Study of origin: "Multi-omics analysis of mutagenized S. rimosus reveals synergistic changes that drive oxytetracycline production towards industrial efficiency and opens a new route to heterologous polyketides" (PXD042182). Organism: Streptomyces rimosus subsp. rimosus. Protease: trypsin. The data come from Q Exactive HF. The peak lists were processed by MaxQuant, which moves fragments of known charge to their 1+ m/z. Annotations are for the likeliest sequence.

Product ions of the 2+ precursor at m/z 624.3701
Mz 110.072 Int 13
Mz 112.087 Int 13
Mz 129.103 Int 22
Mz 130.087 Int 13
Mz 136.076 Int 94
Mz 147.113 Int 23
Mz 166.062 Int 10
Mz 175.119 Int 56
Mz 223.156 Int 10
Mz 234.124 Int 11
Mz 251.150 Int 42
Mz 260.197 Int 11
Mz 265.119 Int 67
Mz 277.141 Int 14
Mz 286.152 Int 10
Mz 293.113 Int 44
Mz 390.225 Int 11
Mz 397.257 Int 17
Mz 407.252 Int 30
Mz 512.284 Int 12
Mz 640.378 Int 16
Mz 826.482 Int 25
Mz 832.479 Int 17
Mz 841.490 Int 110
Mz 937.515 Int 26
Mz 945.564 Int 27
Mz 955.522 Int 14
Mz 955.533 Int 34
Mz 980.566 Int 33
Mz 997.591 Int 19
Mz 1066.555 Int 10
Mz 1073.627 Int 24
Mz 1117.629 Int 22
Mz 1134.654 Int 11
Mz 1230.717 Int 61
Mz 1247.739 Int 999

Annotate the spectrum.
mz,ion
110.072,immonium H
112.087,immonium R-NH3
175.119,y1
223.156,a2
251.150,b2
286.152,y2-NH3
390.225,b3-NH3
407.252,b3
832.479,b7
841.490,y7
945.564,b8
980.566,y8-NH3
997.591,y8
1073.627,b9
1117.629,y9-NH3
1134.654,y9
1247.739,prec

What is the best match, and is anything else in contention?
- LHRPQSLLQR | 99%

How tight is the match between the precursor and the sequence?
The calculated m/z comes out at 624.3702, for an error of -0.2 ppm.

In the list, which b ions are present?
b2, b3, b7, b8 and b9.